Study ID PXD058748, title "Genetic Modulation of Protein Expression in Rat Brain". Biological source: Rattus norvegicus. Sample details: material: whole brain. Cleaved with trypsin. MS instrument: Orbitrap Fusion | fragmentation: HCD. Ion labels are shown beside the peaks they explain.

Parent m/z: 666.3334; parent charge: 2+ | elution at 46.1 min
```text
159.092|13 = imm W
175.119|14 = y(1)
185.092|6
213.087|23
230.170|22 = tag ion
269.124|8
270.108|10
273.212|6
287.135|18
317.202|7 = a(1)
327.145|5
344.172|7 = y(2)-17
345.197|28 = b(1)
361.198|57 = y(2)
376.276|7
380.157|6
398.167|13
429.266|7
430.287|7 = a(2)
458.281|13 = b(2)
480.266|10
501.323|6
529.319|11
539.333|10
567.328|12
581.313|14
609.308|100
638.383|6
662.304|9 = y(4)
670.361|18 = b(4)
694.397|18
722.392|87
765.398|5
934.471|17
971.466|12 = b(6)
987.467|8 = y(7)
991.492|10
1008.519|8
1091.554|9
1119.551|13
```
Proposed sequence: [+229.1629]-DLPDWDWR
Est. probability: 99%
Calculated mass: 1330.6509 Da; Explained intensity: 33%; Bond coverage: 5 of 7; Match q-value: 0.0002; Source protein: Ubiquitin carboxyl-terminal hydrolase CYLD (Cyld, Q66H62); Taxon: Rattus norvegicus; Precursor neutral mass: 1330.652 Da; Order not shown by the fragments: P3-D4, W5-D6